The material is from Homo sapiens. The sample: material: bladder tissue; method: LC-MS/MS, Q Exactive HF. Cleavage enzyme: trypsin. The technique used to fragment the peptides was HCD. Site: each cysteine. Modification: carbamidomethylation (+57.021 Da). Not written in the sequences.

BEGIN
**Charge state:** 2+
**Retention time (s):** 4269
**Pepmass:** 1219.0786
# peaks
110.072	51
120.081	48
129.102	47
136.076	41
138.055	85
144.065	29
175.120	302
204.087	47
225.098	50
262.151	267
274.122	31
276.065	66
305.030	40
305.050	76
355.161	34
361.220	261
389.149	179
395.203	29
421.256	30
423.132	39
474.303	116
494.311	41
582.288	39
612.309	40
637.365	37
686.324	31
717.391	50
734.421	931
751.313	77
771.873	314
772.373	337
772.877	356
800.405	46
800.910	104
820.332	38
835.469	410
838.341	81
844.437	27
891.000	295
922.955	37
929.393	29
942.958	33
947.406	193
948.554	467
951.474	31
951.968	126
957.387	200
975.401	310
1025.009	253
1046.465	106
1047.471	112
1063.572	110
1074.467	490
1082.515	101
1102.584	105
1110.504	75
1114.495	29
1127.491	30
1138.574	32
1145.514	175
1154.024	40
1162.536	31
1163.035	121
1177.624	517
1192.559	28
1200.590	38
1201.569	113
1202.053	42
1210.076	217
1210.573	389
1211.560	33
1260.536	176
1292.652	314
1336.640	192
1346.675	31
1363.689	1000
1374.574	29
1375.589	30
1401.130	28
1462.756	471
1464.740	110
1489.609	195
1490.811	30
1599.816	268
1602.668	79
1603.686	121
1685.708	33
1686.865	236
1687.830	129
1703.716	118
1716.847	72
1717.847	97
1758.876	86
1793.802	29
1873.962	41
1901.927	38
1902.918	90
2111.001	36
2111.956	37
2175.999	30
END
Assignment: LCDFGSASHVADNDITPYLVSR [0.99]
Modifications: only the fixed ones
Molecular formula: C105H161N29O36S
Bonds covered: 20 of 21
Residues the ladder does not order: S6-A7
Peak labels: imm(H) = 110.072, imm(F) = 120.081, imm(Y) = 136.076, y1 = 175.120, internal SH = 225.098, y2 = 262.151, b2 = 274.122, internal CD = 276.065, y3 = 361.220, b3 = 389.149, internal ASHV = 395.203, internal CDF = 423.132, y4 = 474.303, y5 = 637.365, y6-NH3 = 717.391, y6 = 734.421, b7 = 751.313, y14++ = 800.405, b8-H2O = 820.332, y7 = 835.469, b8 = 838.341, y17++ = 922.955, y18-NH3++ = 942.958, a9 = 947.406, y8 = 948.554, y18++ = 951.474, b9-H2O = 957.387, b9 = 975.401, y19++ = 1025.009, y9 = 1063.572, b10 = 1074.467, y20++ = 1082.515, b11-H2O = 1127.491, b11 = 1145.514, y21-NH3++ = 1154.024, y21++ = 1162.536, y10 = 1177.624, precursor-H2O++ = 1210.076, precursor-NH3++ = 1210.573, b12 = 1260.536, y11 = 1292.652, y12 = 1363.689, b13 = 1374.574, y13 = 1462.756, b14 = 1489.609, y14 = 1599.816, y18 = 1901.927, b20 = 2175.999